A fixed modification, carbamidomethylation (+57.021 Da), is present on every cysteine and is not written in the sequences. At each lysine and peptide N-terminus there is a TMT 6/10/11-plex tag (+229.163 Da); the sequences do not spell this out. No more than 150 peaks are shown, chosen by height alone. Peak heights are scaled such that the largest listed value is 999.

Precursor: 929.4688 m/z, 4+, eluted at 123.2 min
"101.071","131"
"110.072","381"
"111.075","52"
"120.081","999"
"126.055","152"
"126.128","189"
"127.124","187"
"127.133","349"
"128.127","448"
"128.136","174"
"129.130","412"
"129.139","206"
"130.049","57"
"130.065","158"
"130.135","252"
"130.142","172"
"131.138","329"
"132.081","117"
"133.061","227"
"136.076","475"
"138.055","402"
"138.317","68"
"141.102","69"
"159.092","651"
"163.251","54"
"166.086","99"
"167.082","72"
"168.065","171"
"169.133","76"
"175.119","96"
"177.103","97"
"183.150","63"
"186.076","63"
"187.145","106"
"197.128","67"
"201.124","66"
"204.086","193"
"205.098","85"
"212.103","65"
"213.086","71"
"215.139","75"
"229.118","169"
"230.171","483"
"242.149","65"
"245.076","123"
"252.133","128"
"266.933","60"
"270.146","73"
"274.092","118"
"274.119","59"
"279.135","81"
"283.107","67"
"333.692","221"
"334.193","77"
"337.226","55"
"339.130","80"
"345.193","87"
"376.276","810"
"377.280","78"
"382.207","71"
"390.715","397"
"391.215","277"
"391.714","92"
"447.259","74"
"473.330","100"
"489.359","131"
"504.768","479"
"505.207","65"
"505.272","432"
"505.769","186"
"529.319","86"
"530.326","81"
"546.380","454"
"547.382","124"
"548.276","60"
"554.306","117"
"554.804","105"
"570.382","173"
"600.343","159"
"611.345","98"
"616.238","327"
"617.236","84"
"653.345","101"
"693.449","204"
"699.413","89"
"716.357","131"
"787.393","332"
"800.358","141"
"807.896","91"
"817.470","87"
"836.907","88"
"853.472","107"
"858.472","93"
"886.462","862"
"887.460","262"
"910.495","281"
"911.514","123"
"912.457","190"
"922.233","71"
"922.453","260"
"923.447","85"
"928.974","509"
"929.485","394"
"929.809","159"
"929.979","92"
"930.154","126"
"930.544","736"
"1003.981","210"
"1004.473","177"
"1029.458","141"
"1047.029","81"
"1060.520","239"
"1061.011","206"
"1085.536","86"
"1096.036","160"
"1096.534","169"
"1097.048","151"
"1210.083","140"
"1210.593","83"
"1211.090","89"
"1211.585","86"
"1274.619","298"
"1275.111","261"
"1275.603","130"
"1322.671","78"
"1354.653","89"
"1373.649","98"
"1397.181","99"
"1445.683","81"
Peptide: FFETCDLDNDKYIALDEWAGCFGIK
Estimated confidence: 99%
Mass error: +2.9 ppm
Matched intensity: 42%
Source protein: SPARC (SPARC, A0A8C0QBE3)
Precursor neutral mass: 3713.846 Da
Fragment assignments:
y1 +K: 376.276
y2 +I: 489.359
y3 +G: 546.380
y4 +F: 693.449
y5 +C: 853.472
y6 +G: 910.495
b3 +FFE: 653.345
b6 +TCD: 1029.458
b11^2: 922.453
b12^2 +Y: 1003.981
b13^2 +I: 1060.520
b14^2 +A: 1096.036
b16^2 +LD: 1210.083
b17^2 +E: 1274.619
imm F: 120.081
imm Y: 136.076
imm W: 159.092
whole tag: 230.171
reporter ion: 126.128
reporter ion: 127.124
reporter ion: 127.133
reporter ion: 128.127
reporter ion: 128.136
reporter ion: 129.130
reporter ion: 129.139
reporter ion: 130.135
reporter ion: 130.142
reporter ion: 131.138
y1 13C: 377.280
y3 13C: 547.382
b12^2 13C: 1004.473
b14^2 13C: 1096.534
b16^2 13C: 1210.593
b16^2 13C2: 1211.090
b16^2 13C3: 1211.585
b17^2 13C: 1275.111
b17^2 13C2: 1275.603

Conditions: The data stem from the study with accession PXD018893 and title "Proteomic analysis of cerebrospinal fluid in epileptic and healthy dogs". Origin (species): Canis lupus familiaris. Sample conditions: material: cerebrospinal fluid. Peptides were produced with trypsin as the protease. Mass spectrometer: Q Exactive Plus.